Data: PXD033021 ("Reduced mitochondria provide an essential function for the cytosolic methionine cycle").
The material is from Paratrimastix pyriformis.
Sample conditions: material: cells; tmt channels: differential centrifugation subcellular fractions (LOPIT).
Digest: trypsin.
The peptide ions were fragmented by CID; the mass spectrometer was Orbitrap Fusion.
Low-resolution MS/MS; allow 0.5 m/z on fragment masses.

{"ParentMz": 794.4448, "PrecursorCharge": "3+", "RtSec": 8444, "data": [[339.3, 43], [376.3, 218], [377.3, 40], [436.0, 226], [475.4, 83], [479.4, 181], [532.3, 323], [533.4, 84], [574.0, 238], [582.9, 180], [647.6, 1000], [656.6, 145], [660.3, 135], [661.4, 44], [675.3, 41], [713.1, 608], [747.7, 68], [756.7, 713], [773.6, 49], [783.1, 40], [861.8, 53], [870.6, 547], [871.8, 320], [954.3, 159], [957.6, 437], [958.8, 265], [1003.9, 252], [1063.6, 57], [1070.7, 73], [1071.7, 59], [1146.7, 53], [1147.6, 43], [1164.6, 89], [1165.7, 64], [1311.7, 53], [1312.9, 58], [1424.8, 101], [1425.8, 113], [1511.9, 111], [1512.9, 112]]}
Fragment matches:
  376.3 y1+
  532.3 y3+
  773.6 y5+
  870.6 y6+
  436.0 y6++
  957.6 y7+
  479.4 y7++
  1070.7 y8+
  675.3 b5+
  1063.6 b8+
  1164.6 b9+
  582.9 b9++
  1311.7 b10+
  656.6 b10++
  1424.8 b11+
  713.1 b11++
  1511.9 b12+
  756.7 b12++
  861.8 b14++
  1003.9 b17++
  1146.7 b9-H2O+
  574.0 b9-H2O++
  647.6 b10-H2O++
  747.7 b12-H2O++
  475.4 y2+ or b3+
  660.3 y4+ or y10++
  954.3 y15++ or b16++
  377.3 y1+ M+1
  533.4 y3+ M+1
  871.8 y6+ M+1
  958.8 y7+ M+1
  1071.7 y8+ M+1
  1147.6 b9-H2O+ M+1
  1165.7 b9+ M+1
  1425.8 b11+ M+1
  1512.9 b12+ M+1
Shortlist: {"(tmt)-SGTSIC(cam)DLTFLSPIQGVK(tmt)": 0.99}
Modified residues: a TMT 6/10/11-plex tag on the N-terminus, carbamidomethylation on C6 and a TMT 6/10/11-plex tag on K18; Chemical formula: C100[13C]8H179N23[15N]2O32S; Precursor mass error: +2.0 ppm; Bond coverage: 10 of 17; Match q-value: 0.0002; From protein: Autophagy-related protein 18 (PAPYR_7472, A0ABQ8UK71); Location: 87-104; Protein's organism: Paratrimastix pyriformis; Order not fixed by the main ion series: S1-I5, C6-L8, G16-V17